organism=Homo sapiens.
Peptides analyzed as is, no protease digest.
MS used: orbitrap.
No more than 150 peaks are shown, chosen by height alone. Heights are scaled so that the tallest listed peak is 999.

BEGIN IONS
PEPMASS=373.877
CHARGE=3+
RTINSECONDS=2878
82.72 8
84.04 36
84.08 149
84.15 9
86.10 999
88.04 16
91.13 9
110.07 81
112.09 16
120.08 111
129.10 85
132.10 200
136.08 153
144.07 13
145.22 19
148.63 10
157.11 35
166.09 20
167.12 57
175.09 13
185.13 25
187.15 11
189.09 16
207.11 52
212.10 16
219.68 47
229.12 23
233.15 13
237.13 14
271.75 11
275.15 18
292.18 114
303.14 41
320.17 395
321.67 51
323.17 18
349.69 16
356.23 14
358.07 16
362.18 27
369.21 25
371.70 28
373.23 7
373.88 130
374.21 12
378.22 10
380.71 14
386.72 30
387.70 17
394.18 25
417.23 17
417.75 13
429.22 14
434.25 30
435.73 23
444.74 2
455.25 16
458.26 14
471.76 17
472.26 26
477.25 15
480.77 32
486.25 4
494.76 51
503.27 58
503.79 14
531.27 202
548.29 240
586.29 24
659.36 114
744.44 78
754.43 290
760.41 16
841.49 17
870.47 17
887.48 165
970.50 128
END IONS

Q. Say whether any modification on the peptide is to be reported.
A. The answer is no.

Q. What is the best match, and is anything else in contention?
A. {"RYPNKLDTI": "near certain, 99%"}

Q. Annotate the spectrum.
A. 84.08 Imm-K-NH3, 86.10 Imm-L/I, 88.04 Imm-D, 112.09 Imm-R-NH3, 132.10 y1, 136.08 Imm-Y, 212.10 PN internal, 229.12 LD internal, 233.15 y2, 292.18 a2, 303.14 b2-NH3, 320.17 b2, 321.67 b5-NH3²⁺, 356.23 NKL internal, 373.88 parent³⁺, 374.21 parent³⁺ M+1, 378.22 b6-NH3²⁺, 386.72 b6²⁺, 417.23 b3, 435.73 b7-NH3²⁺, 458.26 KLDT internal, 486.25 b8-NH3²⁺, 494.76 b8²⁺, 503.27 a4, 531.27 b4, 659.36 b5, 754.43 b6-H2O, 887.48 b7, 970.50 b8-H2O

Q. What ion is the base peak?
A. The ion observed at m/z 86.10 is Imm-L/I. It represents the immonium ion of leucine or isoleucine.

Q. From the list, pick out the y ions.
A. y1 and y2.

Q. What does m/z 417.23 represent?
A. That peak, m/z 417.23, is b3: the first 3 residues (RYP), charge 1+.

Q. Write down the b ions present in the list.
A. b2, b3, b4, b5, b6, b7 and b8.